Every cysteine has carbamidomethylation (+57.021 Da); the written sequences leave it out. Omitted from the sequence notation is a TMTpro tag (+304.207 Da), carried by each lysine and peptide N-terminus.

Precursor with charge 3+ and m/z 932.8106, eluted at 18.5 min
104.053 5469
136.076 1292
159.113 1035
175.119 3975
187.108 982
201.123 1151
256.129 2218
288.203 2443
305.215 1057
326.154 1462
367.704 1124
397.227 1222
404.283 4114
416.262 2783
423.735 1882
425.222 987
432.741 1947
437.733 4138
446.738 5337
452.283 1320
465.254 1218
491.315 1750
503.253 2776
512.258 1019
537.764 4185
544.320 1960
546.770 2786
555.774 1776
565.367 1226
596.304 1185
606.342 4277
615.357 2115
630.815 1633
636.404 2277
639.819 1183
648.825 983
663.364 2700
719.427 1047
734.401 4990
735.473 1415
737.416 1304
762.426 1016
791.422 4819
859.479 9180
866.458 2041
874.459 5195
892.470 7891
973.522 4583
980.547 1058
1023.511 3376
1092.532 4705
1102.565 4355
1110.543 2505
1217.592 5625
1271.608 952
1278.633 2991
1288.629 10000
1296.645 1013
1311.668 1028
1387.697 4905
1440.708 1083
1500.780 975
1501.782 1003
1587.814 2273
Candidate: VSN(deam)GAGTMSVSLVADENPFAQGALR, very high, 99%
PTMs: deamidation on N3; Precursor mass error: +0.5 ppm; Bonds covered: 23 of 24; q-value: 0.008; Species: Bos taurus; Measured neutral mass: 2795.410 Da
Annotated peaks: y12 at 1288.629 | y8 at 859.479 | b7 at 892.470 | y11 at 1217.592 | imm. M at 104.053 | b7-H2O at 874.459 | b5 at 734.401 | y13 at 1387.697 | b6 at 791.422 | b9-H2O at 1092.532 | y9 at 973.522 | y10 at 1102.565 | b3 at 606.342 | b1 at 404.283 | y1 at 175.119 | b8 at 1023.511 | b11-H2O at 1278.633 | y4 at 416.262 | b4 at 663.364 | b9 at 1110.543 | y2 at 288.203 | y15 at 1587.814 | y6 at 615.357 | y5 at 544.320 | b2 at 491.315 | int. SL at 201.123 | cleaved tag at 305.215 | int. SV-CO at 159.113 | y7 at 762.426 | b11 at 1296.645 | y14 iso1 at 1501.782 | int. SV at 187.108 | y14 at 1500.780 | y12-NH3 at 1271.608

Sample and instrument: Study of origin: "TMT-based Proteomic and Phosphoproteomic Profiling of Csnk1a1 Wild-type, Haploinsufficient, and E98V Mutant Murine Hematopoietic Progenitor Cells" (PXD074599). Biological source: Mus musculus. SDS lysis, PAC/SP3 Lys-C/trypsin digestion, TMTpro 16-plex labelling and pooling, Ti-IMAC phosphoenrichment, high-pH fractionation (46 proteome or 12 phospho fractions), Evosep One 60 SPD, Orbitrap Exploris 480 positive Top10 DDA with HCD. Sample details: material: hematopoietic progenitor cells; extract: total proteome; mixed genotypes: Csnk1a1 wild type, heterozygous floxed, haploinsufficient, E98V mutant; fraction: 28. Proteins were cut into peptides with trypsin. The measurements used Orbitrap Exploris 480 as the mass spectrometer and HCD for fragmentation.